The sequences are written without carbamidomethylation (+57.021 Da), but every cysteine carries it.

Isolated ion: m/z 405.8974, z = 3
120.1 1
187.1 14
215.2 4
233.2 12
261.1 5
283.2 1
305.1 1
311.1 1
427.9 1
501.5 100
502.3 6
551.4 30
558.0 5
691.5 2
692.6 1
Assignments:
691.5,y6
501.5,y8++
558.0,y9++
215.2,b2
187.1,a2
120.1,immonium F
692.6,y6 13C
Ranking: {"TIFYAFKPTK": "confident, 99%"}
Chemical formula: C61H90N12O14; Explained intensity: 69%; Bonds covered: 3 of 9; Protein match: Lppt protein (mhp384, Q600S0); Protein positions: 732-741; Protein's organism: Mesomycoplasma hyopneumoniae; Measured neutral mass: 1214.670 Da

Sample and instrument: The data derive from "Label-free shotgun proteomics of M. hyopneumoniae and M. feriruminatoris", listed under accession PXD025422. Organisms in this study: Mesomycoplasma hyopneumoniae 232 and Mycoplasma feriruminatoris. Sample details: strain: 232; material: cells; medium: Hayflick medium without glucose with 0.5% sodium pyruvate; time: 48 h growth. Digestion enzyme: trypsin. These are CID spectra acquired on LTQ Orbitrap Velos. Fragment tolerance: 0.5 m/z.